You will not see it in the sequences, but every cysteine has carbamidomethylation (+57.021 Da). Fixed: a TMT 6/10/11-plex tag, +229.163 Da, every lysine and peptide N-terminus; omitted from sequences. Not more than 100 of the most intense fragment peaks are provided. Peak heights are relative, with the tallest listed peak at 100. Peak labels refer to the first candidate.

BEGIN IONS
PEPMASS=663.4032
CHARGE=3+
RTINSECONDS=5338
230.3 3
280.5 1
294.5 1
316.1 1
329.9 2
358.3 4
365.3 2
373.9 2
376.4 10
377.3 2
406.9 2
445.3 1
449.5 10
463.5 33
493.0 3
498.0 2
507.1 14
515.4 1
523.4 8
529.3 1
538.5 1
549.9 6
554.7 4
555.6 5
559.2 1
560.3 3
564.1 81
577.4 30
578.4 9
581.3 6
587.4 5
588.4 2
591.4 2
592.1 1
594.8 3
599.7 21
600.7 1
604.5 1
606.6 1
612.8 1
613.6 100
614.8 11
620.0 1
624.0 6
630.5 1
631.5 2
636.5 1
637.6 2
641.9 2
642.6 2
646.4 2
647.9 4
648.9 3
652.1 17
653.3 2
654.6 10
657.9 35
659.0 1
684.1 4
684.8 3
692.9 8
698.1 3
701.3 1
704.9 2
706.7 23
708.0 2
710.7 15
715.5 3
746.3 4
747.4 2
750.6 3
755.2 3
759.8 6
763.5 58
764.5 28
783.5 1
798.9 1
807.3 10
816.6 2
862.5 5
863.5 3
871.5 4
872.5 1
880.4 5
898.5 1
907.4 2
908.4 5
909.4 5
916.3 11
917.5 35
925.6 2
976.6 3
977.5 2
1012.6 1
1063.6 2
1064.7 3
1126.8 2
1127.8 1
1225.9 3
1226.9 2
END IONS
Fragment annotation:
- y1 +K, 376.4
- y3 +NS, 577.4
- y4 +W, 763.5
- y5 +V, 862.5
- y6 +N, 976.6
- y7 +S, 1063.6
- b1 +K, 587.4
- b3 +AG, 715.5
- b4++ +P, 406.9
- b5 +L, 925.6
- b6++ +S, 507.1
- b7++ +N, 564.1
- b8 +V, 1225.9
- b8++, 613.6
- b9++ +W, 706.7
- b11++ +NS, 807.3
- y7-H2O++, 523.4
- y2 or b5++, 463.5
- y11-H2O++ or y11-NH3++, 692.9
- y1 iso1, 377.3
- y3 iso1, 578.4
- b1 iso1, 588.4
- y4 iso1, 764.5
- y5 iso1, 863.5
- y6 iso1, 977.5
- b8 iso1, 1226.9
Matches: {"KAGPLSNVWNSK": 0.99}
Modified residues: only the fixed ones
Elemental formula: C82[13C]12H153N20[15N]3O23
Error: +2.7 ppm
Explained intensity: 58%
Bonds covered: 9 of 11
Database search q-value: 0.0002
Stretches of unproven order: A2-G3, N10-S11

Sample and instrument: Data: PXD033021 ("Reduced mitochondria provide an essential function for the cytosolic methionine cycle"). Material from Paratrimastix pyriformis was analysed. Digestion enzyme: trypsin. The peptide ions were fragmented by CID; the mass spectrometer was Orbitrap Fusion. Fragment masses are of low resolution, good to about 0.5 m/z.